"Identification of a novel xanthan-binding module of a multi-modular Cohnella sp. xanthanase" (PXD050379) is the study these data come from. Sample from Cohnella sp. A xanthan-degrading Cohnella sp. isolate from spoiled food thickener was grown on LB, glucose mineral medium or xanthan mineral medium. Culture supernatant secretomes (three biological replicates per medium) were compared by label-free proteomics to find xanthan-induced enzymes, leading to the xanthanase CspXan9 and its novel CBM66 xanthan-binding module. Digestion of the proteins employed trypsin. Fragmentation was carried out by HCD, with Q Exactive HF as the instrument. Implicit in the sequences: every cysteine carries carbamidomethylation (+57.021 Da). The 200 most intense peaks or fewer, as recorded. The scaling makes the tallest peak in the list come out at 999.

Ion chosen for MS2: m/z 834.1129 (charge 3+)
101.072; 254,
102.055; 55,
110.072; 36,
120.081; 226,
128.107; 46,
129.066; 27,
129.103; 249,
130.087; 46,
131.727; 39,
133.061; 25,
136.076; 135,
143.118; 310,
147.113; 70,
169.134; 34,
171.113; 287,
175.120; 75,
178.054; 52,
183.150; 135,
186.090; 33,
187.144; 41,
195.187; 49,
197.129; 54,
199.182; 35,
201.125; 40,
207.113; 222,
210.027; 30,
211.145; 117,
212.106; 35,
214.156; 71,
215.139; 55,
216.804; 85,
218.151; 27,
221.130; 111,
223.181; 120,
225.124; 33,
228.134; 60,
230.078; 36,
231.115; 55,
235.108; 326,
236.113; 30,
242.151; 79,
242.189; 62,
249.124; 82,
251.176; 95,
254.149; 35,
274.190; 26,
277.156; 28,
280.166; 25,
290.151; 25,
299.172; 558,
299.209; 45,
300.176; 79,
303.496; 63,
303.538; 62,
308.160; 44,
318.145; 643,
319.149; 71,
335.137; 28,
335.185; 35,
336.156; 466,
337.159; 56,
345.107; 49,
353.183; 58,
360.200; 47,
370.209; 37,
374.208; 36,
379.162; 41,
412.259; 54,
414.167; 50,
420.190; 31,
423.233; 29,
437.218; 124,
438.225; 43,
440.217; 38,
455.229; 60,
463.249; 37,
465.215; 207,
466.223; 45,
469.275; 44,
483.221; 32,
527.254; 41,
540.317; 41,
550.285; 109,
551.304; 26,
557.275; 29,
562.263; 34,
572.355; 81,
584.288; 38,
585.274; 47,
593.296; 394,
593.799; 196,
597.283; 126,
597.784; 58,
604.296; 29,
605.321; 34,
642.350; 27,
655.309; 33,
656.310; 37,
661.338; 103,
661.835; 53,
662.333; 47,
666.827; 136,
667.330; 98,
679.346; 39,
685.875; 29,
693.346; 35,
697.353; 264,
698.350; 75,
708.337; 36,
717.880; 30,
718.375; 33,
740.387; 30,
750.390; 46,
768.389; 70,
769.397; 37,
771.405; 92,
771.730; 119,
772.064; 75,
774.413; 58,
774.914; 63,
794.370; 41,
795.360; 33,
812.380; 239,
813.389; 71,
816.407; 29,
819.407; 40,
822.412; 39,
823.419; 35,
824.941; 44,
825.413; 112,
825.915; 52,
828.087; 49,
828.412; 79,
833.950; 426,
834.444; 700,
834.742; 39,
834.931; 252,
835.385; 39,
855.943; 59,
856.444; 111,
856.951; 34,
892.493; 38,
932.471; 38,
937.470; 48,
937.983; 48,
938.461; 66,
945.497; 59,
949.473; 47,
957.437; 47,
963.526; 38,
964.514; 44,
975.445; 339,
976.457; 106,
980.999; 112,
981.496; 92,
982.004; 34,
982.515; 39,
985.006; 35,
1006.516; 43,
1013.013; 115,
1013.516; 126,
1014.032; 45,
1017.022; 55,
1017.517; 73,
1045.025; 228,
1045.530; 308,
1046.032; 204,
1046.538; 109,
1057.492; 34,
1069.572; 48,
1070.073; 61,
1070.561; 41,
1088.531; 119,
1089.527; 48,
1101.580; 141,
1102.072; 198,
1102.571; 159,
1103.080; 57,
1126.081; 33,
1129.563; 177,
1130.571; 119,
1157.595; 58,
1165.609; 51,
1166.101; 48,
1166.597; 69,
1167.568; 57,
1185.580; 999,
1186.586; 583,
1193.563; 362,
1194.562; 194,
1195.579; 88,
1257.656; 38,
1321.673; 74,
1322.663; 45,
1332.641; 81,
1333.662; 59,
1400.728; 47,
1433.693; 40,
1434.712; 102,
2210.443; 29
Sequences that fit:
  AVQLGASYYILKPFDM(+15.99)DVLANR - high
Molecular formula: C114H178N28O33S
Calculated mass: 2499.2832 Da
Precursor mass error: +13.5 ppm
Share of listed intensity explained: 33%
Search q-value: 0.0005
Neutral mass: 2499.317 Da
Order not fixed by the main ion series: A1-V2, P13-D17, V18-L19, A20-N21
Fragment annotation:
175.120 y1
360.200 y3
572.355 y5
1193.563 y10
597.283 y10^2+
1321.673 y11
661.338 y11^2+
717.880 y12^2+
774.413 y13^2+
855.943 y14^2+
937.470 y15^2+
980.999 y16^2+
1045.025 y18^2+
1101.580 y19^2+
1165.609 y20^2+
171.113 b2
299.172 b3
412.259 b4
469.275 b5
540.317 b6
335.185 y6-18^2+
816.407 y7-18
1129.563 y10-64
1257.656 y11-64
685.875 y12-64^2+
1069.572 y19-64^2+
824.941 b15-18^2+
143.118 a2
828.087 precursor-18^3+
828.412 precursor-17^3+
242.151 int. LGA
370.209 int. QLGA
379.162 int. GASY
414.167 int. SYY
440.217 int. YYI
527.254 int. SYYI
101.072 Imm-Q
120.081 Imm-F
136.076 Imm-Y
300.176 b3 isotope
597.784 y10^2+ isotope
661.835 y11^2+ isotope
662.333 y11^2+ 2nd isotope
774.914 y13^2+ isotope
856.444 y14^2+ isotope
856.951 y14^2+ 2nd isotope
981.496 y16^2+ isotope
982.004 y16^2+ 2nd isotope
1045.530 y18^2+ isotope
1046.032 y18^2+ 2nd isotope
1046.538 y18^2+ 3rd isotope
1070.073 y19-64^2+ isotope
1102.072 y19^2+ isotope
1102.571 y19^2+ 2nd isotope
1103.080 y19^2+ 3rd isotope
1130.571 y10-64 isotope
1166.101 y20^2+ isotope
1166.597 y20^2+ 2nd isotope
1194.562 y10 isotope